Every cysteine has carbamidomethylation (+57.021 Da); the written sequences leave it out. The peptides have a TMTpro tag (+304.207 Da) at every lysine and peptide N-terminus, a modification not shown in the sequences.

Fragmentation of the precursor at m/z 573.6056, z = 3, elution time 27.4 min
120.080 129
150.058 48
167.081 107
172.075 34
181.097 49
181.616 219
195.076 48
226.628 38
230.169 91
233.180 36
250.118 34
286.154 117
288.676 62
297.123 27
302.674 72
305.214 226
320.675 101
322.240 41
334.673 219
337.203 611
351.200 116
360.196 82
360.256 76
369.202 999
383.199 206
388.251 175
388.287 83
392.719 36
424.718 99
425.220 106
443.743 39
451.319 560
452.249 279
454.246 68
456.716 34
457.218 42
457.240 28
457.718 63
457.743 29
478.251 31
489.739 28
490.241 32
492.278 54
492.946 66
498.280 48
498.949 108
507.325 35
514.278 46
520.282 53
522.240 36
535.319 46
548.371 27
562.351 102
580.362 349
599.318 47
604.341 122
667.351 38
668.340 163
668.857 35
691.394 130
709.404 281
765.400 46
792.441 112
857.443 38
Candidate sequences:
* M[Oxidation]FS[Phospho]PM[Oxidation]EEK (prob. 0.99)
Molecular formula: C59[13C]14H118N11[15N]4O25PS2
Matched intensity: 32%
Cleavages seen: 5 of 7
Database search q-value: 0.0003
Source protein: AF4/FMR2 family member 4 (AFF4, Q9UHB7)
Order not shown by the fragments: S3-M5
Peak labels:
451.319: y1
580.362: y2
709.404: y3
452.249: b1
599.318: b2
562.351: y2-H2O
691.394: y3-H2O
792.441: y4-CH4SO
535.319: b2-CH4SO
668.340: b3-H3PO4
120.080: immonium F
305.214: whole tag

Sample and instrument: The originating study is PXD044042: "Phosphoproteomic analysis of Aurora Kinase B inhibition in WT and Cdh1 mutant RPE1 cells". The sample was taken from Homo sapiens. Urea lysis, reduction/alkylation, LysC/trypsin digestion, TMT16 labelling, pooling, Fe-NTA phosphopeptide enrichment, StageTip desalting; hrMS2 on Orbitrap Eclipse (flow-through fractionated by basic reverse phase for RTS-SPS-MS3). Sample details: strain: RPE1; material: cells; tmt mix: wild type and Cdh1 mutant, barasertib and untreated. Cleavage enzyme: trypsin. Data were collected with HCD fragmentation on Orbitrap Eclipse.